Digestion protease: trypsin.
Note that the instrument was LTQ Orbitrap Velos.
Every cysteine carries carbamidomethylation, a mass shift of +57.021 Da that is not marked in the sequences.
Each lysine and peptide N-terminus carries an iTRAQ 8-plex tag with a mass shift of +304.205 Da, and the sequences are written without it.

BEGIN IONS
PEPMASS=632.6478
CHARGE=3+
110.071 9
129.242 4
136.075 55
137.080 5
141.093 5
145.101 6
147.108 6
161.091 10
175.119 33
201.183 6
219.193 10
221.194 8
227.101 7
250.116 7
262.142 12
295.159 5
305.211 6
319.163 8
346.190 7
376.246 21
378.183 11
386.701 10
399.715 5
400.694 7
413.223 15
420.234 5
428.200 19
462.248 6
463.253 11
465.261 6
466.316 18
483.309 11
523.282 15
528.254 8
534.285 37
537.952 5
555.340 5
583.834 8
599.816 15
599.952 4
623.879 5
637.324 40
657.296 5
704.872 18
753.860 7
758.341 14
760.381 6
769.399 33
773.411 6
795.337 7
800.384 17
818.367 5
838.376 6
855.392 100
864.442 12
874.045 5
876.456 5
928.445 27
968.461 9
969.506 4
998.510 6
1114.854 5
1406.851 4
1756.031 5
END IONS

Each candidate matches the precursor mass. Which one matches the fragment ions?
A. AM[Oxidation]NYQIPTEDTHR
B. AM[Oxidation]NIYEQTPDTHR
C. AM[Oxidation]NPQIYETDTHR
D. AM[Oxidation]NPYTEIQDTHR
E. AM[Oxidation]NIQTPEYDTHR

Option A.

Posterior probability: 0.99
Peak identities:
| m/z | ion |
|---|---|
| 110.071 | Imm-H |
| 136.075 | Imm-Y |
| 137.080 | Imm-Y iso1 |
| 175.119 | y1 |
| 305.211 | tag ion |
| 376.246 | b1 |
| 413.223 | y3 |
| 428.200 | y7^2 |
| 523.282 | b2 |
| 528.254 | y4 |
| 637.324 | b3 |
| 657.296 | y5 |
| 758.341 | y6 |
| 800.384 | b4 |
| 838.376 | y7-NH3 |
| 855.392 | y7 |
| 864.442 | b5-CH4SO |
| 928.445 | b5 |
| 968.461 | y8 |